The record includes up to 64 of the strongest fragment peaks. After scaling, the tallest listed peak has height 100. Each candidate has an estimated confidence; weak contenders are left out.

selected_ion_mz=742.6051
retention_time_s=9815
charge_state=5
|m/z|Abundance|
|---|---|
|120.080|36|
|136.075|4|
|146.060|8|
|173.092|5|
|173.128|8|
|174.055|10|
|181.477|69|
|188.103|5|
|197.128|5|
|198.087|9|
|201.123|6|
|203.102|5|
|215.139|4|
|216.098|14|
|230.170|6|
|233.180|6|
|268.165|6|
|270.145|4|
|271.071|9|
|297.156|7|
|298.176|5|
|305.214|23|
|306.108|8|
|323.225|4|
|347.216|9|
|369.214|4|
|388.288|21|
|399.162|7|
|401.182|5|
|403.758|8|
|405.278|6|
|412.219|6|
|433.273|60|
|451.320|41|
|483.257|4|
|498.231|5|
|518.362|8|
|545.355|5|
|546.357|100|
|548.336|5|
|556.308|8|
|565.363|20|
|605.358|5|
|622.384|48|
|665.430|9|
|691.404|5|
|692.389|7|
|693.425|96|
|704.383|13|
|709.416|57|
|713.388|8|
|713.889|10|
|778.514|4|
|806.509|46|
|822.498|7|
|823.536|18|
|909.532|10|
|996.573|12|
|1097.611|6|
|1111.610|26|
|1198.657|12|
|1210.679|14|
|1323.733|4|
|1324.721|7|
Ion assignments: 451.32 y1 +K[+304.2071], 565.36 y2 +N, 622.38 y3 +G, 709.42 y4 +S, 822.50 y5 +L, 909.53 y6 +S, 1097.61 y8 +TS, 1198.66 y9 +T, 433.27 b1 +[+304.2071]-Q, 546.36 b2 +I, 693.43 b3 +F, 806.51 b4 +L, 1111.61 b6 +W[+3.9949]D, 1210.68 b7 +V, 1324.72 b8 +N, 548.34 y2-17, 605.36 y3-17, 691.40 y4-18, 692.39 y4-17, 405.28 a1, 518.36 a2, 665.43 a3, 778.51 a4, 173.09 int(TA), 173.13 int(TV-28), 188.10 int(NT-28), 197.13 int(TL-18), 198.09 int(NT-18), 201.12 int(TV), 203.10 int(TT), 215.14 int(TL), 216.10 int(NT), 306.11 int(W[+3.9949]D), 120.08 imm(F), 305.21 intact tag
Assignment: [+304.2071]-QIFLW[+3.9949]DVNTLTALTASNNTVTTSSLSGNK[+304.2071]
Confidence: strong, 90%
Other possibilities: none in contention
Modified residues: a TMTpro tag on the N-terminus, oxidation to kynurenine on W5 and a TMTpro tag on K29 | Chemical formula: C150[13C]14H268N38[15N]4O54 | Theoretical neutral mass: 3707.9867 Da | Precursor mass error: +0.6 ppm | Cleavages seen: 15 of 28 | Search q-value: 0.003 | Residues the ladder does not order: W5-D6, T9-V20, T22-S23

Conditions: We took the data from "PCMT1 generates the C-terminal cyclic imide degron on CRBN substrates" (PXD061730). The study covers Homo sapiens and Mus musculus. The proteins underwent trypsin digestion. Acquisition: HCD on Orbitrap Eclipse.